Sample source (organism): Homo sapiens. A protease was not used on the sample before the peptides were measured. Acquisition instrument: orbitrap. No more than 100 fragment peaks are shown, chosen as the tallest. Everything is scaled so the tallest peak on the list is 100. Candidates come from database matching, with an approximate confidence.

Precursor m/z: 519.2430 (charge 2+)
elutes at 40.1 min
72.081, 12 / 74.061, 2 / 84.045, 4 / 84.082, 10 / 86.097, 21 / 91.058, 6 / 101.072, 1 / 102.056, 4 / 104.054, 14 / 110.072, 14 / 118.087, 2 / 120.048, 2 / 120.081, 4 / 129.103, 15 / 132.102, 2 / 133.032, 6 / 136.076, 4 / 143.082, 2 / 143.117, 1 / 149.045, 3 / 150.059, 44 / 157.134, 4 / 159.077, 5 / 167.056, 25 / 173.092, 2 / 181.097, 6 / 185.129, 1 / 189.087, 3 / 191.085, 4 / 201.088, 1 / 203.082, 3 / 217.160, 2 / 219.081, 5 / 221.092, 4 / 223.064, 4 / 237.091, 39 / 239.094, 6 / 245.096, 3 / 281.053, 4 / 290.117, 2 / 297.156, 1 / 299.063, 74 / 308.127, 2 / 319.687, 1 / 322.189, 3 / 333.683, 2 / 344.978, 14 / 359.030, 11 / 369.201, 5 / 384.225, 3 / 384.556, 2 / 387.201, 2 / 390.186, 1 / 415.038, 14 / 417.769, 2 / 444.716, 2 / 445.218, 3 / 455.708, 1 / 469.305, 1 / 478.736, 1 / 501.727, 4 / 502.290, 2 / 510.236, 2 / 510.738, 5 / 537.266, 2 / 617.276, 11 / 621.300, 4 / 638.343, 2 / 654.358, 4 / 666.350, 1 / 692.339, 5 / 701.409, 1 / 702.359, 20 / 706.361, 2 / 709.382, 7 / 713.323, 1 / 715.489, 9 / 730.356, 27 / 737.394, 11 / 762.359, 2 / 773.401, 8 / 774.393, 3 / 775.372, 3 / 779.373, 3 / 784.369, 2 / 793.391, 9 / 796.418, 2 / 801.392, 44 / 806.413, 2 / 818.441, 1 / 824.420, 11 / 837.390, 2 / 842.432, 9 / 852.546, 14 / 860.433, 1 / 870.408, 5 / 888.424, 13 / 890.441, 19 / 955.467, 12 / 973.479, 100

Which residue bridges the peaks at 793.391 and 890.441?
The spacing comes out at 97.050. That corresponds to proline (P), residue mass 97.053.

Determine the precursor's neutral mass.
1036.471 Da [(m/z − 1.00728) × 2].

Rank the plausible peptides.
M(+15.99)PSRELASM
Conf.: 0.99

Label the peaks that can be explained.
150.059 (y1), 237.091 (y2), 308.127 (y3), 706.361 (y6), 793.391 (y7), 890.441 (y8), 245.096 (b2), 617.276 (b5), 730.356 (b6), 801.392 (b7), 888.424 (b8), 444.716 (b8++), 219.081 (y2-H2O), 290.117 (y3-H2O), 775.372 (y7-H2O), 181.097 (b2-CH4SO), 713.323 (b6-NH3), 737.394 (b7-CH4SO), 784.369 (b7-NH3), 870.408 (b8-H2O), 120.048 (a1), 702.359 (a6), 773.401 (a7), 860.433 (a8), 510.236 (prec-H2O++), 654.358 (internal PSRELA), 84.045 (immonium E-H2O), 86.097 (immonium L/I), 102.056 (immonium E), 104.054 (immonium M)